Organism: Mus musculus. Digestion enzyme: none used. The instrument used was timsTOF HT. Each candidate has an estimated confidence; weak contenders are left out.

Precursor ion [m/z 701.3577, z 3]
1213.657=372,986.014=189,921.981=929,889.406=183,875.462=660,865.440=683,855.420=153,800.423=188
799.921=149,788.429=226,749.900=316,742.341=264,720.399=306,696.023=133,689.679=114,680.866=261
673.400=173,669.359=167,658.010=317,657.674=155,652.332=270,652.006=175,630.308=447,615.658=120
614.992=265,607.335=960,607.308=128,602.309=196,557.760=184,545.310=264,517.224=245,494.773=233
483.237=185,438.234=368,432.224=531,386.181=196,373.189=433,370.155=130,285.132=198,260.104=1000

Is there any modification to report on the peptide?
No, there is none to report.

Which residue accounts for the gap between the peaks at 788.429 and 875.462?
The gap equals 87.033 and corresponds to serine (S), which has a residue mass of 87.032.

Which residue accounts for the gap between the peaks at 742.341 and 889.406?
The distance between the peaks is 147.065, which fits the residue mass of phenylalanine (F), 147.068.

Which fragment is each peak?
432.224  y3
545.310  y4
673.400  y5
788.429  y6
875.462  y7
438.234  y7 2+
494.773  y8 2+
1213.657  y11
607.335  y11 2+
680.866  y12 2+
799.921  y14 2+
865.440  y15 2+
921.981  y16 2+
614.992  y16 3+
986.014  y17 2+
657.674  y17 3+
260.104  b2
373.189  b3
742.341  b6
889.406  b7
557.760  b10 2+
370.155  internal MTH
386.181  internal THF
483.237  internal IMTH
517.224  internal MTHF
658.010  y17 3+ M+1
800.423  y14 2+ M+1

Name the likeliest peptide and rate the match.
MQIMTHFPGAISDKIYIH
Confidence: 99%